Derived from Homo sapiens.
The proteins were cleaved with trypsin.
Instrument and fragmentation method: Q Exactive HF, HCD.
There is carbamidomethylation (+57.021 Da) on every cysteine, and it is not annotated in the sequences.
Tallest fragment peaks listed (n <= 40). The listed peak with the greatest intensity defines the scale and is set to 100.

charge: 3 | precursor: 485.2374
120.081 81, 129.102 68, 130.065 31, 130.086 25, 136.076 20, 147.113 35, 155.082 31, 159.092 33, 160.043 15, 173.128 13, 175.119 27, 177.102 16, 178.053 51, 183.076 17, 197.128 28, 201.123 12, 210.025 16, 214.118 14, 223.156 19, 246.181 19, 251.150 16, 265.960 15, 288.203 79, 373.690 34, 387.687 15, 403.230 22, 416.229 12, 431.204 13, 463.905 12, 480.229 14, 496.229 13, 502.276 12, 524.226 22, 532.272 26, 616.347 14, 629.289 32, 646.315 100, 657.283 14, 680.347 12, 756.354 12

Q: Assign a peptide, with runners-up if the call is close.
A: [Gln->pyro-Glu]-QAGFHIHSLWM[Oxidation]K (confidence 90%)

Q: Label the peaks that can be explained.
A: Imm-F (120.081); y1-H2O (129.102); y1-NH3 (130.086); y1 (147.113); a2 (155.082); Imm-W (159.092); b2 (183.076); b7^2 (387.687); y3-CH4SO (416.229); b8^2 (431.204); p-CH4SO^3 (463.905); y3 (480.229); a5 (496.229); b5 (524.226); y5-CH4SO (616.347); y5 (680.347); b7-H2O (756.354)

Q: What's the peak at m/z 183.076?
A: The identity of the m/z 183.076 peak is b2: the first 2 residues (QA), charge 1+.

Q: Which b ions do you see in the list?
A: b2, b5, b7 and b8.

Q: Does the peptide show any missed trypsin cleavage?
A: There are none.

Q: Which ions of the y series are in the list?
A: y1, y3 and y5.